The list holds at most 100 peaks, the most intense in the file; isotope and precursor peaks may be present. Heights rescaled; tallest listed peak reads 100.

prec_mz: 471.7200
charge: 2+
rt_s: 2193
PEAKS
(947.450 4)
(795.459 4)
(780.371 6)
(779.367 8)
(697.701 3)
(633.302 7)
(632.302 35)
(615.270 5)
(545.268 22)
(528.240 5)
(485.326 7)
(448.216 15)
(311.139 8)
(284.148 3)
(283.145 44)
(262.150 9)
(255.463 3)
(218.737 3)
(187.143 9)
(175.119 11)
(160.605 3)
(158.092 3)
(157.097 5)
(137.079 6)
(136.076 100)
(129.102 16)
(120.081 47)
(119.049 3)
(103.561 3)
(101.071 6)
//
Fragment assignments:
y1	175.119
y2	262.150
y4	448.216
y5	545.268
y6	632.302
y7	779.367
b2	311.139
y1-NH3	158.092
y5-NH3	528.240
y6-NH3	615.270
a2	283.145
F immonium	120.081
Y immonium	136.076
Y immonium 13C	137.079
a2 13C	284.148
y6 13C	633.302
y7 13C	780.371
Assignment: YFSPGESR
Probability correct: 0.99
Modifications: none
Calculated monoisotopic mass: 941.4243 Da
Error: +1.2 ppm
Explained intensity: 83%
Bond coverage: 6 of 7
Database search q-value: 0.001
Residues the ladder does not order: G5-E6

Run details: The sample under study is from Homo sapiens. Experimental condition: strain: Ishikawa; material: cells; treatment: anti-HA immunoprecipitation. Protein digestion was performed with trypsin. Instrument = LTQ Orbitrap Elite; fragmentation = HCD.